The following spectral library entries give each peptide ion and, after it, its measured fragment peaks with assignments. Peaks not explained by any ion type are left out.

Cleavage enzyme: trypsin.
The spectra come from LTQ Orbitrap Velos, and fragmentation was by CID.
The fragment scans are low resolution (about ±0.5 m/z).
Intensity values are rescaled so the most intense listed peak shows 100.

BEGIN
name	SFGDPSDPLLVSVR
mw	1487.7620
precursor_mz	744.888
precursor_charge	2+
1) mass=235.07;height=5 = b2
2) mass=292.10;height=3 = b3
3) mass=361.22;height=26 = y3
4) mass=362.17;height=2 = y3 13C
5) mass=407.15;height=18 = b4
6) mass=408.16;height=3 = b4 13C
7) mass=460.32;height=12 = y4
8) mass=461.42;height=1 = y4 13C
9) mass=541.95;height=46 = y10++
10) mass=573.39;height=6 = y5
11) mass=574.37;height=1 = y5 13C
12) mass=591.33;height=3 = b6
13) mass=599.49;height=6 = y11++
14) mass=628.00;height=11 = y12++
15) mass=688.35;height=2 = b7-H2O
16) mass=706.29;height=24 = b7
17) mass=707.26;height=6 = b7 13C
18) mass=735.90;height=5 = p-H2O++
19) mass=783.55;height=43 = y7
20) mass=784.62;height=14 = y7 13C
21) mass=898.66;height=8 = y8
22) mass=899.62;height=4 = y8 13C
23) mass=916.41;height=4 = b9
24) mass=917.53;height=2 = b9 13C
25) mass=985.56;height=7 = y9
26) mass=986.70;height=2 = y9 13C
27) mass=1029.50;height=10 = b10
28) mass=1030.60;height=4 = b10 13C
29) mass=1082.65;height=100 = y10
30) mass=1083.65;height=39 = y10 13C
31) mass=1110.59;height=4 = b11-H2O
32) mass=1128.56;height=24 = b11
33) mass=1129.57;height=12 = b11 13C
34) mass=1215.59;height=1 = b12
35) mass=1254.68;height=12 = y12
36) mass=1255.74;height=7 = y12 13C
END
ID confidence: 99%

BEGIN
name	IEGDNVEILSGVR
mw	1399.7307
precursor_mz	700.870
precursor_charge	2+
1) mass=243.01;height=10 = b2
2) mass=331.16;height=20 = y3
3) mass=415.10;height=6 = b4
4) mass=418.19;height=37 = y4
5) mass=512.20;height=9 = b5-NH3
6) mass=531.33;height=47 = y5
7) mass=532.41;height=6 = y5 13C
8) mass=610.21;height=7 = b6-H2O
9) mass=611.29;height=14 = b6-NH3
10) mass=628.30;height=24 = b6
11) mass=629.26;height=5 = b6 13C
12) mass=635.51;height=13 = y12-H2O++
13) mass=644.44;height=57 = y6
14) mass=645.54;height=8 = y6 13C
15) mass=691.83;height=44 = p-H2O++
16) mass=739.33;height=9 = b7-H2O
17) mass=740.35;height=10 = b7-NH3
18) mass=741.42;height=5 = b7-NH3 13C
19) mass=757.34;height=9 = b7
20) mass=773.47;height=100 = y7
21) mass=774.52;height=30 = y7 13C
22) mass=852.51;height=8 = b8-H2O
23) mass=853.42;height=13 = b8-NH3
24) mass=870.41;height=16 = b8
25) mass=871.54;height=5 = b8 13C
26) mass=872.52;height=17 = y8
27) mass=873.56;height=10 = y8 13C
28) mass=966.50;height=6 = b9-NH3
29) mass=969.63;height=6 = y9-NH3
30) mass=983.52;height=13 = b9
31) mass=984.49;height=5 = b9 13C
32) mass=986.58;height=19 = y9
33) mass=987.52;height=7 = y9 13C
34) mass=1053.61;height=7 = b10-NH3
35) mass=1070.49;height=11 = b10
36) mass=1071.54;height=7 = b10 13C
37) mass=1158.62;height=73 = y11
38) mass=1159.63;height=29 = y11 13C
39) mass=1226.64;height=6 = b12
40) mass=1287.68;height=5 = y12
END
ID confidence: 99%